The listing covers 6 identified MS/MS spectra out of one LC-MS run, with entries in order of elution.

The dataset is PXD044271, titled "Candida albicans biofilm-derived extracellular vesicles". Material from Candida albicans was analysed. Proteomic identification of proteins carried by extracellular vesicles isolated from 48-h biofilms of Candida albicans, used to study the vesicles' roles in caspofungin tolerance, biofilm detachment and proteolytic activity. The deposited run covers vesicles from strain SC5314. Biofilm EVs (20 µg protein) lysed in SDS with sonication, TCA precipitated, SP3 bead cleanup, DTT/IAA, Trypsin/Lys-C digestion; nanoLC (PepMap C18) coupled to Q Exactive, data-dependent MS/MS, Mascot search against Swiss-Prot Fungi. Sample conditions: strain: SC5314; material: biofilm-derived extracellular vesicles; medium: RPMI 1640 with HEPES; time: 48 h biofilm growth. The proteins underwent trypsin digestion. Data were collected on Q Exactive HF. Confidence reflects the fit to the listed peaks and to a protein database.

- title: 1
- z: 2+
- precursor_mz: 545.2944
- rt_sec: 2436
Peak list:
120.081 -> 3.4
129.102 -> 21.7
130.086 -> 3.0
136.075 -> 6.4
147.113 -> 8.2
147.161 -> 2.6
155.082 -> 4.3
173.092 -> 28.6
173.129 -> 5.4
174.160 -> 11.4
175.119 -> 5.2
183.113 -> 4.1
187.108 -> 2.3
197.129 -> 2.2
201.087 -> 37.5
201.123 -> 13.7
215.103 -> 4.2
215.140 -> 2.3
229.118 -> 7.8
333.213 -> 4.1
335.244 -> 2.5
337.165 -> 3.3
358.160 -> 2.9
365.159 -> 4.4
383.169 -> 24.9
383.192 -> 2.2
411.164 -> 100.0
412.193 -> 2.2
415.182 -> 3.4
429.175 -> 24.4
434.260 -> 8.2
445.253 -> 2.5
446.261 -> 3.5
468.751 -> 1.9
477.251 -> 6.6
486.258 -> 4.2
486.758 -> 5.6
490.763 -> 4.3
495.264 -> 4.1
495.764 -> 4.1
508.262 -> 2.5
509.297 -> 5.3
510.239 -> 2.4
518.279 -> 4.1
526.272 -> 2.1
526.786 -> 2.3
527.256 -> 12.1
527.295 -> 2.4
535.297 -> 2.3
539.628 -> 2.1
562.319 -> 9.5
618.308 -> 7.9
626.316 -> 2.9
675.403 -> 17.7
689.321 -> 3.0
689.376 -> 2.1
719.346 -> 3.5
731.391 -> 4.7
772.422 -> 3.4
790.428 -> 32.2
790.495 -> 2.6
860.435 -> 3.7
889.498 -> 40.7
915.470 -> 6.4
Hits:
* AEVDLQTSVK [99%]
Modified residues: none
Share of listed intensity explained: 39%
Assignments:
129.102: y1-H2O
130.086: y1-NH3
147.113: y1
173.092: a2
201.087: b2
333.213: y3
415.182: b4
434.260: y4
445.253: y8++
562.319: y5
675.403: y6
772.422: y7-H2O
790.428: y7
889.498: y8

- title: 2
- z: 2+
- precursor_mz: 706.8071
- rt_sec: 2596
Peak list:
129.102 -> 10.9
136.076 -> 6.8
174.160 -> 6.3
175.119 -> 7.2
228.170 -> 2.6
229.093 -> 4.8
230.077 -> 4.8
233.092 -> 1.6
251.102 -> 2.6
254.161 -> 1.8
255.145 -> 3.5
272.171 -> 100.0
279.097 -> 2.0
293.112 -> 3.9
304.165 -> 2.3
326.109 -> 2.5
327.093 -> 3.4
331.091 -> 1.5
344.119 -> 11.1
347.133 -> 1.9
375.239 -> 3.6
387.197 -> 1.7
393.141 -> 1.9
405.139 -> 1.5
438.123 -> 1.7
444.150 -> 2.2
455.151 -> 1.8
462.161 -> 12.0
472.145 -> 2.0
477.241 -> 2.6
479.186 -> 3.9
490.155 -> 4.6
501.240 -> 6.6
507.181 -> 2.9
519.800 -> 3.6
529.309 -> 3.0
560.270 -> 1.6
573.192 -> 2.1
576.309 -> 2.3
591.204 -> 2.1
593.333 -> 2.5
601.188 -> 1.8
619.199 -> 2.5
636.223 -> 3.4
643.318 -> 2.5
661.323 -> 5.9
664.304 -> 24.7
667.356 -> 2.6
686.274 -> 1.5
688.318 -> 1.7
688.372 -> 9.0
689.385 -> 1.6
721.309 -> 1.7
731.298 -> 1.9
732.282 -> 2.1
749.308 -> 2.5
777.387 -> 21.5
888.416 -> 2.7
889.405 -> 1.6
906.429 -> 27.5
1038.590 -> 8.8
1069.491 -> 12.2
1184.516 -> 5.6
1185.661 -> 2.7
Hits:
* GGNDYEIYNDPR [99%]
Modified residues: none
Share of listed intensity explained: 72%
Assignments:
136.076: immonium Y
175.119: y1
229.093: b3
230.077: int(ND)
251.102: int(DY-CO)
254.161: y2-H2O
255.145: y2-NH3
272.171: y2
279.097: int(DY)
293.112: int(YE)
326.109: b4-H2O
327.093: b4-NH3
344.119: b4
387.197: y3
393.141: int(NDY)
479.186: a5
490.155: b5-NH3
501.240: y4
507.181: b5
619.199: b6-NH3
636.223: b6
664.304: y5
721.309: a7
731.298: b7-H2O
732.282: b7-NH3
749.308: b7
777.387: y6
888.416: y7-H2O
889.405: y7-NH3
906.429: y7
1069.491: y8
1184.516: y9

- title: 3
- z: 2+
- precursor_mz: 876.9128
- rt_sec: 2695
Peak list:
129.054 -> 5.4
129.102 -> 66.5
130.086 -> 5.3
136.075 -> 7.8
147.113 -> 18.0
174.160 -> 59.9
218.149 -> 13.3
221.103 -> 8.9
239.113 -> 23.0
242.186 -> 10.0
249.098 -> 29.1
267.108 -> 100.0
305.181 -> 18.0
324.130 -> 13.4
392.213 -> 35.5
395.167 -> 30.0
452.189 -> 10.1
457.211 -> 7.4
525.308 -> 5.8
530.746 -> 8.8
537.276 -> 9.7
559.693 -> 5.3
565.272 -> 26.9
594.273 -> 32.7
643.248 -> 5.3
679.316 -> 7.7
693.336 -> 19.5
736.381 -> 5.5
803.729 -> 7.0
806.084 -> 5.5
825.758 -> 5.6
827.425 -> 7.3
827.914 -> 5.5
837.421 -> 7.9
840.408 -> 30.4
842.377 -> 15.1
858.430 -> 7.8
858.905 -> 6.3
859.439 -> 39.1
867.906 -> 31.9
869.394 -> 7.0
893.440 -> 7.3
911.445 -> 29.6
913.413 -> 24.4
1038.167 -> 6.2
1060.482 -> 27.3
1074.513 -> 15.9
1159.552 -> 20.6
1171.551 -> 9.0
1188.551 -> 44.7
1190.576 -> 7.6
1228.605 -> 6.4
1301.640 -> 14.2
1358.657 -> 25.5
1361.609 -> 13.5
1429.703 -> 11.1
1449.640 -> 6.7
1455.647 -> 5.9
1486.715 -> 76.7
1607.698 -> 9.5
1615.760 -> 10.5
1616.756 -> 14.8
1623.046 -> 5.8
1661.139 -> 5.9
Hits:
* HEGAGINYAFVSDSSAK [99%]
Modified residues: none
Share of listed intensity explained: 77%
Assignments:
129.102: y1-H2O
130.086: y1-NH3
136.075: immonium Y
147.113: y1
218.149: y2
239.113: a2
249.098: b2-H2O
267.108: b2
305.181: y3
324.130: b3
392.213: y4
395.167: b4
452.189: b5
457.211: b9++
530.746: b10++
537.276: a6
565.272: b6
594.273: y6
679.316: b7
693.336: y7
840.408: y8
842.377: b8
867.906: prec-H2O++
893.440: y9-H2O
911.445: y9
913.413: b9
1060.482: b10
1074.513: y10
1159.552: b11
1188.551: y11
1301.640: y12
1358.657: y13
1361.609: b13
1429.703: y14
1486.715: y15
1615.760: y16
1616.756: y16 isotope

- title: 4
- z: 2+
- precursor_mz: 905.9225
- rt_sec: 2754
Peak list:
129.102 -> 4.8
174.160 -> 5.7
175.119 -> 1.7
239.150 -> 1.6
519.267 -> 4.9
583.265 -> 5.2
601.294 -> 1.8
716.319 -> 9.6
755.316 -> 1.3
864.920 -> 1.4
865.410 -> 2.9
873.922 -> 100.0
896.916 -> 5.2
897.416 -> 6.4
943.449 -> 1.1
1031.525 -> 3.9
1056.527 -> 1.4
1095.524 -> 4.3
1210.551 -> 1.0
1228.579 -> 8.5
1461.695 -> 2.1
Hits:
* VRESEDNILGDNFM[+15.9949]R [90%]
Modified residues: oxidation on M14
Share of listed intensity explained: 90%
Assignments:
175.119: y1
239.150: b2-NH3
519.267: y4-CH4SO
583.265: y4
601.294: b5
716.319: b6
755.316: y6
873.922: prec-CH4SO++
896.916: prec-H2O++
897.416: prec-NH3++
943.449: b8
1031.525: y9-CH4SO
1056.527: b9
1095.524: y9
1210.551: y10
1228.579: b11

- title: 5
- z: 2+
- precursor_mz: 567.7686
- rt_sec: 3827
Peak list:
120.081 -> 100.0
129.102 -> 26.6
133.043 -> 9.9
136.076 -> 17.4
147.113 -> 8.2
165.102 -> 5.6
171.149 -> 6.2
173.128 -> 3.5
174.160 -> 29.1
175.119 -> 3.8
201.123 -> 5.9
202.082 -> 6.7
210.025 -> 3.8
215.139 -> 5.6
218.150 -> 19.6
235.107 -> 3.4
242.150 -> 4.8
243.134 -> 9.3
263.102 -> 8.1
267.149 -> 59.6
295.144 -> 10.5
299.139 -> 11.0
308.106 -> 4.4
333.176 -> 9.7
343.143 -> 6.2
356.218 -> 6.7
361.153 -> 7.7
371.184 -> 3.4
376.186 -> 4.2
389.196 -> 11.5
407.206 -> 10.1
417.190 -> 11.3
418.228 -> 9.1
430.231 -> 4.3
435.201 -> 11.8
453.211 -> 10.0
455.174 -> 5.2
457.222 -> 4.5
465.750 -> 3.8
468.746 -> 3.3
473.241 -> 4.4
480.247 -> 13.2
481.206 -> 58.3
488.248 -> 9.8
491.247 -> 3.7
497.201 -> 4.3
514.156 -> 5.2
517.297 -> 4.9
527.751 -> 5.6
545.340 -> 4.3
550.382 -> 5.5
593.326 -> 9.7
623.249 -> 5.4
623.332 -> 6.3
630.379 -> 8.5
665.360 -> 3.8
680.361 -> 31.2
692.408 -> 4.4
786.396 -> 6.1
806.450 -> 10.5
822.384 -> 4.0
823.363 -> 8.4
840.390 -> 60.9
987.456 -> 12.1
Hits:
* FFC[+57.0215]SLFDAK [99%]
Modified residues: carbamidomethylation on C3
Share of listed intensity explained: 55%
Assignments:
120.081: immonium F
129.102: y1-H2O
133.043: immonium C(cam)
147.113: y1
201.123: y2-NH3
218.150: y2
235.107: int(FD-CO)
263.102: int(FD)
267.149: a2
295.144: b2
308.106: int(FC[+57.0215])
333.176: y3
343.143: int(C[+57.0215]SL-H2O)
361.153: int(C[+57.0215]SL)
376.186: int(LFD)
455.174: b3
480.247: y4
593.326: y5
680.361: y6
822.384: y7-H2O
823.363: y7-NH3
840.390: y7
987.456: y8

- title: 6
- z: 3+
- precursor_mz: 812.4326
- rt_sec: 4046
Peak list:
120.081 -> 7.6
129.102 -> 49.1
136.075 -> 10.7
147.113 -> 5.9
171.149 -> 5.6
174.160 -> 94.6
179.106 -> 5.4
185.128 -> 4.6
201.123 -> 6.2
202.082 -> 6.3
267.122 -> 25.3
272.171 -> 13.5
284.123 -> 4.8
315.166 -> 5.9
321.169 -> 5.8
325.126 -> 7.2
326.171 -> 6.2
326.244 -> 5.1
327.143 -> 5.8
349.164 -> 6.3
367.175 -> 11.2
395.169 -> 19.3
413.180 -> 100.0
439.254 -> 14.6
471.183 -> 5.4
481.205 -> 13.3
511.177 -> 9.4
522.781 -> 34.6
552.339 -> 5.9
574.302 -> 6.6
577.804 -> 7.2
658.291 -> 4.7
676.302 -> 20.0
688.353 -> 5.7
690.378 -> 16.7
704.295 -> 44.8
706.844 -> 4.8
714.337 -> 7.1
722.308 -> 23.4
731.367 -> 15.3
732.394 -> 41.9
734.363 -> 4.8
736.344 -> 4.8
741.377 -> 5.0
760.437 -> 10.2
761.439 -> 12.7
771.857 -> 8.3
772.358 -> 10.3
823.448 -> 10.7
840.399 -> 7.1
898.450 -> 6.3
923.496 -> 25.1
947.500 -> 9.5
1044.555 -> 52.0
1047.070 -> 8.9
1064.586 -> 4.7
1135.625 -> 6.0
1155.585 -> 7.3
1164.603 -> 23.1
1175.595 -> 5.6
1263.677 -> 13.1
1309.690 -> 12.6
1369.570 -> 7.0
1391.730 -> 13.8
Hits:
* [-17.0265]-QTILIAHYPSGVQPGEATTLVEK [99%]
Modified residues: cyclisation to pyroglutamate on the N-terminus
Share of listed intensity explained: 32%
Assignments:
129.102: y1-H2O
136.075: immonium Y
147.113: y1
284.123: int(PGE)
326.171: b3
439.254: b4
522.781: y10++
552.339: b5
577.804: y11-H2O++
760.437: b7
761.439: y7
898.450: y17-NH3++
923.496: b8
947.500: y9
1044.555: y10
1155.585: y11-NH3
1164.603: b11
1263.677: b12
1391.730: b13